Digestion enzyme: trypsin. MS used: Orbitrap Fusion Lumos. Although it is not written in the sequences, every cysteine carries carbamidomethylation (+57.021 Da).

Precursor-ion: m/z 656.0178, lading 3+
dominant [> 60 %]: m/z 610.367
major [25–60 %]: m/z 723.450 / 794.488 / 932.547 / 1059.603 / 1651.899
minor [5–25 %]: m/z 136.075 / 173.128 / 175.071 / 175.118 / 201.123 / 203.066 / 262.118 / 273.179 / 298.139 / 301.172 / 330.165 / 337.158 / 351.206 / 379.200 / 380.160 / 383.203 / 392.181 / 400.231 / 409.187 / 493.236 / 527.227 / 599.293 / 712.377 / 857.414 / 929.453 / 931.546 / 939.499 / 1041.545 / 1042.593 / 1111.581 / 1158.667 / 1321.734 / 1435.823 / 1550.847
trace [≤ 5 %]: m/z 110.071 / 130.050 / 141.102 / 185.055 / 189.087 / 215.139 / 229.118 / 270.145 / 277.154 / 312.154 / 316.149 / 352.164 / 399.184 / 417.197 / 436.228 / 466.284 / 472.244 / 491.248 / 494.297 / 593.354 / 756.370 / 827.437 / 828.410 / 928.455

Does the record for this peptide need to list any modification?
Negative.

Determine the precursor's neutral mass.
Mass (neutral) 1965.032 Da, computed as (m/z − 1.00728) × 3.

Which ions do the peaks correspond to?
175.118 y1, 400.231 y3, 610.367 y5, 723.450 y6, 794.488 y7, 931.546 y8, 1059.603 y9, 1158.667 y10, 1321.734 y11, 203.066 b2, 316.149 b3, 417.197 b4, 383.203 y3-NH3, 185.055 b2-H2O, 298.139 b3-H2O, 399.184 b4-H2O, 175.071 a2, 173.128 int. SL-CO, 201.123 int. SL, 215.139 int. LT, 229.118 int. DL, 277.154 int. LY, 312.154 int. LTD-H2O, 330.165 int. LTD, 392.181 int. DLY, 436.228 int. VQHA, 491.248 int. DLYV, 110.071 imm(H), 136.075 imm(Y)

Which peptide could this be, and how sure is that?
1. DSLTDLYVQHAIPLPQR: near certain, 99%

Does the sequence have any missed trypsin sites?
Zero missed sites.